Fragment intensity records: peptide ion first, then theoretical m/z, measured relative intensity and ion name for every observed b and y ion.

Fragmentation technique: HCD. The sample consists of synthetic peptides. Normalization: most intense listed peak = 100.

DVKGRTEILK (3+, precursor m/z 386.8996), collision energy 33
{147.113, 100} y1
{215.103, 5} b2
{260.197, 21} y2
{393.709, 19} b7^2
{408.751, 27} y7^2
{450.251, 6} b8^2
{472.798, 59} y8^2
{786.410, 23} b7
{816.494, 9} y7
{899.495, 7} b8

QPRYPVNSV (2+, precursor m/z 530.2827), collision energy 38
{118.086, 41} y1
{205.118, 100} y2
{273.145, 4} b4^2
{319.161, 7} y3
{321.672, 14} b5^2
{371.206, 4} b6^2
{382.220, 14} b3
{428.227, 4} b7^2
{471.743, 29} b8^2
{515.282, 4} y5
{545.283, 32} b4
{642.336, 5} b5
{741.404, 52} b6
{834.447, 8} y7
{855.447, 34} b7
{931.500, 11} y8
{942.479, 5} b8

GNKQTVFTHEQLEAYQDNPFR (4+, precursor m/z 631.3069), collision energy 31
{175.119, 18} y1
{210.124, 9} y3^2
{300.167, 3} b3
{314.674, 4} b6^2
{322.187, 13} y2
{388.688, 4} y6^2
{419.240, 74} y3
{428.225, 6} b4
{470.220, 5} y7^2
{529.273, 5} b5
{533.283, 59} y4
{571.783, 4} b10^2
{628.341, 10} b6
{635.812, 38} b11^2
{648.310, 99} y5
{692.354, 41} b12^2
{756.876, 56} b13^2
{776.369, 61} y6
{784.385, 17} y19^3
{792.394, 100} b14^2
{873.926, 17} b15^2
{874.405, 14} y14^2
{876.457, 5} b8
{939.432, 11} y7
{1010.469, 7} y8

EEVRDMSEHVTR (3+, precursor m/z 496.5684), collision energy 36
{175.119, 30} y1
{256.651, 56} y4^2
{259.092, 5} b2
{276.167, 43} y2
{321.172, 1} y5^2
{364.688, 6} y6^2
{375.235, 100} y3
{430.208, 8} y7^2
{487.722, 1} y8^2
{512.294, 58} y4
{514.262, 4} b4
{557.235, 11} b9^2
{565.772, 6} y9^2
{615.306, 24} y10^2
{629.289, 23} b5
{641.337, 14} y5
{679.828, 14} y11^2
{728.369, 20} y6
{760.329, 7} b6
{847.361, 16} b7
{859.409, 4} y7
{974.436, 4} y8
{976.404, 37} b8
{1113.463, 2} b9

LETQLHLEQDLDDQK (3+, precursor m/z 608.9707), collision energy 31
{147.113, 16} y1
{243.134, 47} b2
{275.171, 25} y2
{361.695, 1} b6^2
{390.198, 15} y3
{505.225, 11} y4
{552.264, 1} y9^2
{618.309, 14} y5
{620.794, 24} y10^2
{677.336, 12} y11^2
{718.357, 2} b12^2
{722.383, 9} b6
{733.336, 15} y6
{741.365, 7} y12^2
{791.889, 100} y13^2
{856.410, 43} y14^2
{861.395, 9} y7
{990.437, 18} y8
{1103.521, 17} y9
{1207.595, 3} b10
{1240.580, 12} y10
{1353.664, 5} y11

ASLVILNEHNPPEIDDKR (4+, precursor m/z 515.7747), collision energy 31
{152.111, 4} y2^2
{159.076, 34} b2
{175.119, 26} y1
{209.624, 4} y3^2
{267.138, 5} y4^2
{272.160, 20} b3
{303.214, 58} y2
{323.680, 12} y5^2
{371.229, 10} b4
{418.241, 14} y3
{436.727, 10} y7^2
{485.254, 47} y8^2
{488.567, 6} y12^3
{526.262, 40} y13^3
{533.268, 23} y4
{542.275, 13} y9^2
{546.296, 7} b10^2
{563.957, 77} y14^3
{596.979, 10} y15^3
{610.805, 15} y10^2
{643.349, 13} b12^2
{646.352, 25} y5
{675.326, 16} y11^2
{707.870, 8} b13^2
{732.347, 51} y12^2
{775.394, 15} y6
{788.889, 100} y13^2
{845.431, 51} y14^2
{872.447, 17} y7
{894.966, 12} y15^2
{969.500, 41} y8
{1083.543, 9} y9

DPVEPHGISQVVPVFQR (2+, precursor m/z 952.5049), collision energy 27
{175.119, 6} y1
{213.087, 3} b2
{303.178, 3} y2
{312.155, 11} b3
{441.198, 17} b4
{450.246, 6} y3
{538.251, 2} b5
{549.314, 1} y4
{646.367, 49} y5
{675.310, 7} b6
{683.883, 15} y12^2
{732.410, 97} y13^2
{745.436, 13} y6
{796.931, 13} y14^2
{844.504, 6} y7
{845.415, 10} b8
{894.991, 100} y16^2
{932.447, 2} b9
{972.562, 5} y8
{1059.595, 23} y9
{1159.574, 6} b11
{1172.679, 6} y10
{1229.700, 20} y11
{1258.643, 15} b12
{1355.695, 1} b13
{1366.759, 4} y12
{1454.764, 1} b14
{1463.812, 24} y13
{1592.854, 3} y14
{1601.832, 1} b15
{1729.891, 1} b16